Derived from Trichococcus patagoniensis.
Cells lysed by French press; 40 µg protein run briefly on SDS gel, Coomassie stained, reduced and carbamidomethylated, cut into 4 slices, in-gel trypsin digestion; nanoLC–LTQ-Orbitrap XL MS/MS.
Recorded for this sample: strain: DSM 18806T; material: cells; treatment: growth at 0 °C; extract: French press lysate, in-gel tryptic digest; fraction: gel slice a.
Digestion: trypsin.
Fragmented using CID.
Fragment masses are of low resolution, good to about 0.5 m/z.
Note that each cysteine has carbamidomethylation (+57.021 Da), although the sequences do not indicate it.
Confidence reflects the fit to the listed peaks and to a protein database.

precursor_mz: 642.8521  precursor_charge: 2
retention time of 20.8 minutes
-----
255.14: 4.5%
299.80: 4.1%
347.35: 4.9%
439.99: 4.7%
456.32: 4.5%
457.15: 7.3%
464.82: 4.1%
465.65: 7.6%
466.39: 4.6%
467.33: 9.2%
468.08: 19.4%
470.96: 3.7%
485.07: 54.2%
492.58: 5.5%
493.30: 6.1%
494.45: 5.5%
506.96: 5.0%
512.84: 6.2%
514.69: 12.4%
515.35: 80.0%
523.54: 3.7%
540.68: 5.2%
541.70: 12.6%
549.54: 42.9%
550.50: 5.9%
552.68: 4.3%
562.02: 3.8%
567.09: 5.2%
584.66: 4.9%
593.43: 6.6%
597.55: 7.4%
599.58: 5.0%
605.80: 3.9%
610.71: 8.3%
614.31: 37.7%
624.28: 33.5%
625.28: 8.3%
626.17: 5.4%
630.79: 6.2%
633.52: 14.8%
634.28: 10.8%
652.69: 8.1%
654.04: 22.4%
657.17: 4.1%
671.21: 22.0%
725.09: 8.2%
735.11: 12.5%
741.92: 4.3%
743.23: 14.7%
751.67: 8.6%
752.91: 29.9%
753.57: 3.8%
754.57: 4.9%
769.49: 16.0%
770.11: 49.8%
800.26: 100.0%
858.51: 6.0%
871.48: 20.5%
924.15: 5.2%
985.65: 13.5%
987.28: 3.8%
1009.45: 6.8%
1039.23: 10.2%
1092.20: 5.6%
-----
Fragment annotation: 515.35 y5+ | 614.31 y6+ | 743.23 y7+ | 800.26 y8+ | 871.48 y9+ | 493.30 y10++ | 549.54 y11++ | 485.07 b5+ | 671.21 b7+ | 770.11 b8+ | 1039.23 b11+ | 468.08 b5-NH3+ | 654.04 b7-NH3+ | 457.15 a5+ | 633.52 precursor-H2O++
Likeliest peptide: SVINAGEVPATAR - confident
Calculated mass: 1283.6834 Da; Share of listed intensity explained: 58%; Bonds covered: 8 of 12; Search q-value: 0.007; Neutral mass: 1283.690 Da